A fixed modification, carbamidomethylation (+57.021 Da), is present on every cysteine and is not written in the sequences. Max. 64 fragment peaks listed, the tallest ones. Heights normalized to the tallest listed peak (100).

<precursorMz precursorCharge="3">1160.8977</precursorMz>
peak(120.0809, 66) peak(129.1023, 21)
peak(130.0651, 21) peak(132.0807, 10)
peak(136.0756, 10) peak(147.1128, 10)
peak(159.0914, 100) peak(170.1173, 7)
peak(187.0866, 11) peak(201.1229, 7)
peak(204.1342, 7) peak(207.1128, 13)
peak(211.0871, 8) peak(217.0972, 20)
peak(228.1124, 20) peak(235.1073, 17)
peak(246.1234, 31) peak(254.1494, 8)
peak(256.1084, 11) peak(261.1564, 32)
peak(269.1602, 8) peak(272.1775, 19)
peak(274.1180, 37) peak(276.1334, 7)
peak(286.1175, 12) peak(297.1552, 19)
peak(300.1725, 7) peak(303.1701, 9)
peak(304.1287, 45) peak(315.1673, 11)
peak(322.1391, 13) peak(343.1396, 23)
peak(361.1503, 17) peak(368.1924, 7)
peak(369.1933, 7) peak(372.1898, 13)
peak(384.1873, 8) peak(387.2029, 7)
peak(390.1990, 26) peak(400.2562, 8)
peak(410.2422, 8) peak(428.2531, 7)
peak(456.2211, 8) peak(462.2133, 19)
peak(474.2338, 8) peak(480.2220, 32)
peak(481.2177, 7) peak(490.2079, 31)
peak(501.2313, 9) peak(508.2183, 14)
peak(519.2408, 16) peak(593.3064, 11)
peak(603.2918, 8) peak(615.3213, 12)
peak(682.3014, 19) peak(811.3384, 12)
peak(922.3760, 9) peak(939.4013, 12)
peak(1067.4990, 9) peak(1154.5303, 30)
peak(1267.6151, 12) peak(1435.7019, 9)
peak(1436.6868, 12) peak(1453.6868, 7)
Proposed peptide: FSSWIGGSILASLGTFQQM[Oxidation]WISKQEYEEGGK (99%)
Formula: C158H234N38O49S
Calculated mass: 3479.6708 Da
Protein match: Actin-like protein 6A (ACTL6A, O96019)
Position in protein: 391-421
Peak labels: 120.0809 immonium F | 129.1023 y1-H2O | 136.0756 immonium Y | 147.1128 y1 | 159.0914 immonium W | 187.0866 y4-NH3++ | 201.1229 internal-SI | 204.1342 y2 | 207.1128 a2 | 217.0972 b2-H2O | 235.1073 b2 | 246.1234 internal-SW-CO | 256.1084 internal-SW-H2O | 261.1564 y3 | 272.1775 internal-WI-CO | 274.1180 internal-SW | 276.1334 internal-FQ | 300.1725 internal-WI | 304.1287 b3-H2O | 315.1673 internal-IGGS | 322.1391 b3 | 343.1396 internal-SSW-H2O | 361.1503 internal-SSW | 369.1933 internal-SWI-H2O | 372.1898 y4-H2O | 387.2029 internal-SWI | 390.1990 y4 | 474.2338 internal-SSWI | 480.2220 a4 | 490.2079 b4-H2O | 501.2313 y5-H2O | 508.2183 b4 | 519.2408 y5 | 603.2918 b5-H2O | 682.3014 y6 | 811.3384 y7 | 922.3760 y8-NH3 | 939.4013 y8 | 1067.4990 y9 | 1154.5303 y10 | 1267.6151 y11 | 1453.6868 y12

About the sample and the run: The sample was prepared from Homo sapiens. Experimental condition: material: peripheral blood mononuclear cells; treatment: inflammatory stimulation plus dexamethasone; extract: nuclear proteins; method: Q Exactive LC-MS/MS. Proteolytic enzyme: trypsin. Precursors were fragmented using HCD.